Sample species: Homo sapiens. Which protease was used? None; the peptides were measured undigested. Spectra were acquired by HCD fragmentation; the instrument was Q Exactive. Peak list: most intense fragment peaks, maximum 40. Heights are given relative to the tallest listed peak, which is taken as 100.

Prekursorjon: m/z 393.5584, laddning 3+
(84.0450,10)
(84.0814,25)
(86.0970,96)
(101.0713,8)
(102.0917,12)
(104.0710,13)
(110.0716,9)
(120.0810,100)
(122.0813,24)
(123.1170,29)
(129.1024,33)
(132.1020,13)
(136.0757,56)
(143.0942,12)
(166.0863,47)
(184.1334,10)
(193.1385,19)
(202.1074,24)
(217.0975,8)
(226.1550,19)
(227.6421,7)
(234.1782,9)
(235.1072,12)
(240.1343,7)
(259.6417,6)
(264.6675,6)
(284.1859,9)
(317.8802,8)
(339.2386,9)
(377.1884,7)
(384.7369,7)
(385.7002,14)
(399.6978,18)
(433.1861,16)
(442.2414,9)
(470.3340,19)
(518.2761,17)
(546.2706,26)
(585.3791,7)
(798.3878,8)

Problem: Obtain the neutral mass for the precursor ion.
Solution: Subtract 1.00728 from the m/z and multiply the result by 3: 1177.653 Da.

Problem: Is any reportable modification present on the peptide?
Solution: Yes, the peptide has oxidation on M3.

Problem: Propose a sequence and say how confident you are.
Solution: REM[+15.9949]IYPKLL, 99%

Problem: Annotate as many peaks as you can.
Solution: 84.0450 (imm(E-H2O)); 84.0814 (imm(K-NH3)); 86.0970 (imm(L/I)); 132.1020 (y1); 136.0757 (imm(Y)); 217.0975 (b3²⁺); 339.2386 (internal PKL); 433.1861 (b3); 470.3340 (y4); 518.2761 (a4); 546.2706 (b4)

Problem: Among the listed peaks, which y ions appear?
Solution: y1 and y4.

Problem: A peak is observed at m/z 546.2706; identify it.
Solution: The identity of the m/z 546.2706 peak is b4: the first 4 residues (REMI), charge 1+.

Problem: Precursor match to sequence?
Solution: We calculate m/z 393.5582, so the error is +0.4 ppm.